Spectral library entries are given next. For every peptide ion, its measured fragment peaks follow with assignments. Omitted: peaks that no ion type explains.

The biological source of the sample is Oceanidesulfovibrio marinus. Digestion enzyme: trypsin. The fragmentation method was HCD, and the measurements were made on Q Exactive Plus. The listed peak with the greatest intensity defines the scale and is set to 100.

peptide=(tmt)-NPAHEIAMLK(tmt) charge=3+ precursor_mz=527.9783
102.0553=4 E immonium
110.0714=56 H immonium
230.1699=14 cleaved tag
249.0977=61 HE-H2O internal
267.1082=4 HE internal
325.1838=60 b4²⁺
344.2121=8 b1
376.2748=34 y1
380.7004=2 b5-H2O²⁺
389.7051=100 b5²⁺
441.2637=4 b2
446.2473=25 b6²⁺
481.7657=24 b7²⁺
484.3070=3 a3
489.3588=25 y2
512.3021=42 b3
522.3060=2 parent-NH3³⁺
620.3993=26 y3
649.3591=6 b4
691.4366=37 y4
778.4018=4 b5
804.5206=13 y5
933.5634=4 y6
Estimated probability: 99%